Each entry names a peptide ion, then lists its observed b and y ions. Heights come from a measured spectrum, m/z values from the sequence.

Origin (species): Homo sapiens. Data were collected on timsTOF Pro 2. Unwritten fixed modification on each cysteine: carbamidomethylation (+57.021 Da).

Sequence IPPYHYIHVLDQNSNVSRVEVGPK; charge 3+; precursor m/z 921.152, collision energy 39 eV
400.2554,9% <y4>
586.3251,38% <y11++>
608.3191,45% <b5>
707.3759,42% <y13++>
764.8893,100% <y14++>
771.3824,70% <b6>
871.4996,42% <y8>
884.4665,9% <b7>
939.4951,66% <y17++>
996.0370,11% <y18++>
1077.5687,24% <y19++>
1146.0981,10% <y20++>
1181.6006,10% <b20++>
1227.6299,9% <y21++>
1231.1348,28% <b21++>
1259.6455,9% <b22++>
1276.1562,24% <y22++>
1285.6859,39% <y12>
1348.7048,43% <b11>

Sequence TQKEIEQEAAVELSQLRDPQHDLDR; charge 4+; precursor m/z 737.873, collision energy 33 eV
290.1459,30% <y2>
328.1616,72% <y5++>
358.2085,24% <b3>
403.2299,24% <y3>
429.2218,50% <b7++>
440.7172,64% <y7++>
487.2511,8% <b4>
493.7431,87% <b8++>
518.2569,37% <y4>
529.2617,90% <b9++>
564.7802,100% <b10++>
576.2812,60% <y9++>
600.3351,79% <b5>
614.3144,34% <b11++>
632.8233,73% <y10++>
655.3158,45% <y5>
678.8357,37% <b12++>
696.8525,98% <y11++>
729.3777,23% <b6>
735.3777,15% <b13++>
740.3686,94% <y12++>
796.9106,60% <y13++>
861.4319,86% <y14++>
880.4272,46% <y7>
899.4651,17% <b16++>
910.9661,35% <y15++>
946.4847,81% <y16++>
982.0032,63% <y17++>
986.4789,8% <b8>
995.4541,24% <y8>
1035.0291,21% <b18++>
1046.5245,8% <y18++>
1057.5160,13% <b9>
1110.5538,21% <y19++>
1128.5531,8% <b10>
1175.0751,24% <y20++>
1356.6642,18% <b12>

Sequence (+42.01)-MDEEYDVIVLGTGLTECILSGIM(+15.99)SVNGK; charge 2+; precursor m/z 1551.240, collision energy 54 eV
504.2776,81% <y5>
710.2338,36% <b5>
825.2607,61% <b6>
924.3292,53% <b7>
1037.4132,100% <b8>
1136.4816,27% <b9>
1249.5657,15% <b10>
1306.5872,50% <b11>

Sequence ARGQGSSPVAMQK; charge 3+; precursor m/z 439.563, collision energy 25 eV
337.1887,72% <y6++>
371.1855,10% <b8++>
380.7047,55% <y7++>
406.2119,63% <y3>
470.2470,56% <b5>
477.2490,100% <y4>
557.2791,20% <b6>
576.3174,46% <y5>
644.3110,49% <b7>
673.3702,58% <y6>

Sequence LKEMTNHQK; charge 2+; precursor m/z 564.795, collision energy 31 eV
371.2289,25% <b3>
412.2303,100% <y3>
502.2694,45% <b4>
526.2732,9% <y4>
627.3209,40% <y5>
758.3614,25% <y6>
854.4189,38% <b7>
887.4040,38% <y7>
1015.4990,54% <y8>

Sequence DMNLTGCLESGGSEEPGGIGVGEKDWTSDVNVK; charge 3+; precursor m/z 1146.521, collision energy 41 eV
360.2242,33% <y3>
361.1176,43% <b3>
474.2017,22% <b4>
575.2494,48% <b5>
596.3038,10% <y10++>
632.2708,25% <b6>
689.3359,42% <y12++>
767.3808,100% <y14++>
852.4336,52% <y16++>
905.3856,69% <b8>
929.4707,31% <y18++>
948.4785,44% <y8>
993.9920,14% <y19++>
1034.4281,11% <b9>
1102.0293,60% <y21++>
1130.5400,80% <y22++>
1159.0508,25% <y23++>
1178.4817,12% <b11>
1188.0281,54% <b24++>
1202.5668,58% <y24++>
1267.0881,93% <y25++>
1320.6431,32% <y11>
1322.5352,84% <b13>
1403.6454,24% <y27++>
1432.1561,29% <y28++>
1432.6211,49% <b28++>
1482.6801,10% <y29++>
1533.7544,77% <y14>
1539.2220,57% <y30++>
1580.6204,15% <b15>

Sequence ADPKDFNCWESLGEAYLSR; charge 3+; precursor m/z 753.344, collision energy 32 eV
375.2350,25% <y3>
527.2460,7% <b5>
538.2984,10% <y4>
567.7373,26% <b9++>
609.3355,31% <y5>
675.7746,19% <b11++>
738.3781,21% <y6>
760.8274,53% <b13++>
788.3574,35% <b7>
795.3995,100% <y7>
908.4836,7% <y8>
948.3880,19% <b8>
995.5156,37% <y9>
1036.4807,57% <y17++>
1124.5582,22% <y10>
1310.6376,10% <y11>
1463.6260,40% <b12>

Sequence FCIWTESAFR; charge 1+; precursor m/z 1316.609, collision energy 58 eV
322.1874,100% <y2>
480.2565,18% <y4>
607.2697,38% <b4>
708.3174,58% <b5>
924.3920,73% <b7>

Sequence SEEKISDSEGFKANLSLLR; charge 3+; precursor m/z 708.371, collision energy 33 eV
217.0819,55% <b2>
395.1849,71% <b7++>
401.2871,37% <y3>
438.7009,73% <b8++>
457.7927,90% <y8++>
474.2195,14% <b4>
488.3191,71% <y4>
531.3269,13% <y9++>
531.7329,88% <b10++>
559.8376,100% <y10++>
587.3035,53% <b5>
601.4032,51% <y5>
605.2672,32% <b11++>
624.3589,44% <y11++>
667.8750,96% <y12++>
669.3146,85% <b12++>
715.4461,50% <y6>
768.9045,42% <y14++>
786.4832,68% <y7>
789.3625,27% <b7>
825.4465,63% <y15++>
889.4940,51% <y16++>
914.5782,29% <y8>
954.0153,28% <y17++>
974.9968,60% <b18++>
1005.4371,15% <b9>
1061.6466,32% <y9>
1062.4586,76% <b10>
1118.6681,13% <y10>
1209.5270,14% <b11>

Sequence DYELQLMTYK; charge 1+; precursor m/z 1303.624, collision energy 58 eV
408.1401,58% <b3>
542.2643,84% <y4>
649.2828,47% <b5>
655.3484,60% <y5>
762.3668,42% <b6>
893.4073,16% <b7>
896.4910,33% <y7>
994.4550,42% <b8>
1157.5183,100% <b9>
1188.5969,18% <y9>

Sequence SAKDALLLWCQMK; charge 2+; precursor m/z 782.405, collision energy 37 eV
287.1714,62% <b3>
402.1983,60% <b4>
406.2119,60% <y3>
473.2354,42% <b5>
566.2425,74% <y4>
586.3195,89% <b6>
699.4036,100% <b7>
752.3218,59% <y5>
812.4876,12% <b8>
865.4059,61% <y6>
978.4899,72% <y7>
998.5670,60% <b9>
1091.5740,12% <y8>
1162.6111,28% <y9>
1277.6381,14% <y10>
1405.7330,12% <y11>